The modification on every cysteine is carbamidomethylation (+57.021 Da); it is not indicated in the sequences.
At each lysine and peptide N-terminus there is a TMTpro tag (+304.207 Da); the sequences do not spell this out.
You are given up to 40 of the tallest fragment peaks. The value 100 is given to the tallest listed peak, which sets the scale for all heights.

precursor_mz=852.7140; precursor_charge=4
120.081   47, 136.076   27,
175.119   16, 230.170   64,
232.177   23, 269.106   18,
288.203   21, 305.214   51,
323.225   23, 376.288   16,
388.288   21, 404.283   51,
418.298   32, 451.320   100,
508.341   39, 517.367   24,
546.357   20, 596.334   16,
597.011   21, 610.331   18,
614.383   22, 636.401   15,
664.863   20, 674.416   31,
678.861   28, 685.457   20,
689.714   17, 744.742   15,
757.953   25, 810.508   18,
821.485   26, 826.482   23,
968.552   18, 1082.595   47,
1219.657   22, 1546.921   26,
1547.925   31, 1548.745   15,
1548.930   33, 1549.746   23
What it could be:
- LQQFFNHHMFVLEQEEYKK (secure, 98%)
PTMs: only the fixed ones | Elemental formula: C140[13C]21H242N32[15N]6O40S | Precursor error: -1.4 ppm | Bond coverage: 9 of 18 | Precursor neutral mass: 3406.827 Da | Order taken from the database: M9-K18
Peak assignments: y(1) (451.320), b(1) (418.298), b(2) (546.357), b(3) (674.416), b(4) (821.485), b(5) (968.552), b(6) (1082.595), b(7) (1219.657), b(7)++ (610.331), b(8)++ (678.861), imm. F (120.081), imm. Y (136.076), whole tag (305.214)

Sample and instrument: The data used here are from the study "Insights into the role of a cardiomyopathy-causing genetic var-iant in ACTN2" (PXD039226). This sample is of Mus musculus origin. Experimental condition: strain: C57BL/6J; material: embryonic heart ventricle; time: embryonic day 15.5; multiplexed genotypes: wild type and homozygous Actn2 p.Met228Thr (6 each). The protease used was trypsin. The measurements were made on Q Exactive HF.